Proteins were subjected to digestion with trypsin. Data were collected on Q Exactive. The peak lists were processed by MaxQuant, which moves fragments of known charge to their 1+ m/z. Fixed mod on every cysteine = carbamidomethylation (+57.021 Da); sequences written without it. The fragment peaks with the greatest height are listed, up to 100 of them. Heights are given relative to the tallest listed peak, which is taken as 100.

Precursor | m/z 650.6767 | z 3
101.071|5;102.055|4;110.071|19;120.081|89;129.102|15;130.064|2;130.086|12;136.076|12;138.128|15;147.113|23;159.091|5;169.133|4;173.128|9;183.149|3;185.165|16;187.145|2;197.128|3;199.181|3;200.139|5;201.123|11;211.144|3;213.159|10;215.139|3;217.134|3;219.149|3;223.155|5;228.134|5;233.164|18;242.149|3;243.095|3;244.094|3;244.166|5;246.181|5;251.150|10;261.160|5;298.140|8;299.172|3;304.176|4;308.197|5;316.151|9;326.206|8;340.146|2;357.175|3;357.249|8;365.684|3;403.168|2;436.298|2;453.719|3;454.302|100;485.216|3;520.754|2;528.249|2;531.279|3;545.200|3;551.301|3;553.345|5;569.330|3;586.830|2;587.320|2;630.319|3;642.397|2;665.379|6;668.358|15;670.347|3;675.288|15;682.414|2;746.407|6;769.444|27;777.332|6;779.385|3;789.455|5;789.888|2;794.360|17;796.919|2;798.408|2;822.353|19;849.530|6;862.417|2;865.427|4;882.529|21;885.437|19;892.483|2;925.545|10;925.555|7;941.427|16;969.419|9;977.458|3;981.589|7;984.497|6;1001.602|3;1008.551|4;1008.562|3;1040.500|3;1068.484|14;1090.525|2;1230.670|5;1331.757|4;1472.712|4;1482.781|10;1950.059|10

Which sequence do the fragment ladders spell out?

Precursor m/z 650.6767, charge 3+, neutral mass 1949.008 Da.

y ladder, starting at 19.018 for water plus a proton, read from the C-terminus:
y1 147.113: +128.095 = K
y3 357.249: +210.136 = perhaps L/I + P (order unknown)
y4 454.302: +97.053 = P
y5 569.330: +115.028 = D
y6 682.414: +113.084 = L/I
y7 769.444: +87.030 = S
y8 882.529: +113.085 = L/I
y9 981.589: +99.060 = V
Going from the last y ion to the whole peptide (MH+): 968.43 = unidentified residues

In the b series, reading runs from the N-terminus and begins at a proton (1.007):
b2 244.094: +243.087 = perhaps D + Q, or E + N, or G + W (order unknown)
b4 528.249: +284.155 = perhaps Q + R (order unknown)
b5 675.288: +147.039 = M(+15.99)
b6 822.353: +147.065 = F
b7 969.419: +147.066 = F
b8 1068.484: +99.065 = V

Together the steps give [243.087 Da][284.155 Da]M(ox)FFVLSLDP[210.136 Da]K, with each open stretch written as its mass. L = Leu or Ile.

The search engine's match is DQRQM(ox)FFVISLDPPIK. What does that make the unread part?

Gap 243.087 -> DQ (243.086)
Gap 284.155 -> RQ (284.160)
Gap 210.136 -> PI (210.137)
Whole peptide: calculated 1949.008 Da, measured 1949.008.

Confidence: almost certain
Marked peaks: 147.113 (y1+); 357.249 (y3+); 454.302 (y4+); 569.330 (y5+); 682.414 (y6+); 769.444 (y7+); 882.529 (y8+); 981.589 (y9+); 244.094 (b2+); 528.249 (b4+); 675.288 (b5+); 822.353 (b6+); 969.419 (b7+); 485.216 (b7++); 1068.484 (b8+); 129.102 (y1-H2O+); 130.086 (y1-NH3+); 665.379 (y6-NH3+); 403.168 (b6-NH3++); 794.360 (a6+); 941.427 (a7+); 1040.500 (a8+); 173.128 (int. IS-CO); 183.149 (int. PI-CO); 185.165 (int. VI-CO); 201.123 (int. IS); 211.144 (int. PI); 213.159 (int. VI); 298.140 (int. SLD-H2O); 308.197 (int. PPI); 316.151 (int. SLD); 101.071 (immonium Q); 120.081 (immonium F)